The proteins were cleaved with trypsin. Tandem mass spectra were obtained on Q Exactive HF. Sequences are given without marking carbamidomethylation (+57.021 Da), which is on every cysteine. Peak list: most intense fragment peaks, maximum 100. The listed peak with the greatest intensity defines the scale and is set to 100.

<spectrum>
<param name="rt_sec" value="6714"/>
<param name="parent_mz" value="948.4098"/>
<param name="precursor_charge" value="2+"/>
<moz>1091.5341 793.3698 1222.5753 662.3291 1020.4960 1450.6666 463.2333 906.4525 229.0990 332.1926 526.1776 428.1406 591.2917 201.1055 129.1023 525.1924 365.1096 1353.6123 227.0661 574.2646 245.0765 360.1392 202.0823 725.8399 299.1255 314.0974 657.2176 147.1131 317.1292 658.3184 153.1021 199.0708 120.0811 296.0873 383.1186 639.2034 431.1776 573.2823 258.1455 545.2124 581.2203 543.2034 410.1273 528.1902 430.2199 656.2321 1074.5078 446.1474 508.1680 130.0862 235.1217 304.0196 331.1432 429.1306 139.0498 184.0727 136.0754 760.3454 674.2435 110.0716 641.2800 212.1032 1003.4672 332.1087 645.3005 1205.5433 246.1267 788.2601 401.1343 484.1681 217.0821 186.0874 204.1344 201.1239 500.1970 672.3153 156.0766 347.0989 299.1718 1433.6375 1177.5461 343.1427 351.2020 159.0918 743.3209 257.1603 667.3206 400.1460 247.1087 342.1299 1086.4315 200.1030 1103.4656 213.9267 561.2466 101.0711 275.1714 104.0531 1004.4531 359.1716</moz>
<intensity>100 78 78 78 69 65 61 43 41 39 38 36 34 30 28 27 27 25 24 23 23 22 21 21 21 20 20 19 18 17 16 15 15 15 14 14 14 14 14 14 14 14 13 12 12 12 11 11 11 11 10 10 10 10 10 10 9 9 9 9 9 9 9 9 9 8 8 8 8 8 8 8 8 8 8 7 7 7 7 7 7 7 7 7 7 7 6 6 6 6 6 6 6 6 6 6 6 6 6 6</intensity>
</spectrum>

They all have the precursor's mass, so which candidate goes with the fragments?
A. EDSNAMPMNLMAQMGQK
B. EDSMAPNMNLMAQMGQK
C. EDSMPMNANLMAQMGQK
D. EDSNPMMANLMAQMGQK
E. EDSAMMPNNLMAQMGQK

Candidate D.

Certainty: 0.99
Fragment assignments:
147.1131,y1
275.1714,y2
332.1926,y3
463.2333,y4
591.2917,y5
662.3291,y6
793.3698,y7
906.4525,y8
1020.4960,y9
1091.5341,y10
1222.5753,y11
1353.6123,y12
1450.6666,y13
725.8399,y13^2+
245.0765,b2
332.1087,b3
446.1474,b4
543.2034,b5
674.2435,b6
129.1023,y1-18
130.0862,y1-17
257.1603,y2-18
258.1455,y2-17
574.2646,y5-17
645.3005,y6-17
1003.4672,y9-17
1074.5078,y10-17
1205.5433,y11-17
1433.6375,y13-17
227.0661,b2-18
314.0974,b3-18
428.1406,b4-18
525.1924,b5-18
526.1776,b5-17
656.2321,b6-18
657.2176,b6-17
788.2601,b7-17
1086.4315,b10-17
217.0821,a2
184.0727,int. SN-18
186.0874,int. AN
200.1030,int. AQ
201.1055,int. PM-28
202.0823,int. SN
212.1032,int. NP
229.0990,int. PM
299.1718,int. ANL
317.1292,int. MAN
331.1432,int. MAQ
343.1427,int. NPM
359.1716,int. NLM
360.1392,int. PMM
431.1776,int. PMMA
101.0711,imm Q
104.0531,imm M